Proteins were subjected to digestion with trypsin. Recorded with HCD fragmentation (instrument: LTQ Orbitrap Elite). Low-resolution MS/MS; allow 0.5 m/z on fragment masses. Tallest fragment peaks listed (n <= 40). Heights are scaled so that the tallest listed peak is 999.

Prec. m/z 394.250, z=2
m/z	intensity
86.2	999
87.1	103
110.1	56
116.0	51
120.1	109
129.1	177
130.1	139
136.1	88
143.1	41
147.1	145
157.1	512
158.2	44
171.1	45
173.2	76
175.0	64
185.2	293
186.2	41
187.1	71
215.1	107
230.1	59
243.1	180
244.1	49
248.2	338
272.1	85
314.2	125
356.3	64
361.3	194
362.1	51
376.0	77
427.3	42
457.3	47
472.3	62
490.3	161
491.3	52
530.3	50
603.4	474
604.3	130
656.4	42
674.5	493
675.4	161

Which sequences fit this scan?
LALELTK
Match probability: 99%

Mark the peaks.
y1 = 147.1, y2 = 248.2, y3 = 361.3, y4 = 490.3, y5 = 603.4, y6 = 674.5, b2 = 185.2, b4 = 427.3, y1-18 = 129.1, y2-18 = 230.1, y4-18 = 472.3, y6-18 = 656.4, a2 = 157.1, y3 iso1 = 362.1, y4 iso1 = 491.3, y5 iso1 = 604.3, y6 iso1 = 675.4

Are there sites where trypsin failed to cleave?
No missed cleavages.

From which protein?
Transglutaminase domain protein (Ccel_0562, B8I720, Ruminiclostridium cellulolyticum), residues 261 to 267.

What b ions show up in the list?
b2 and b4.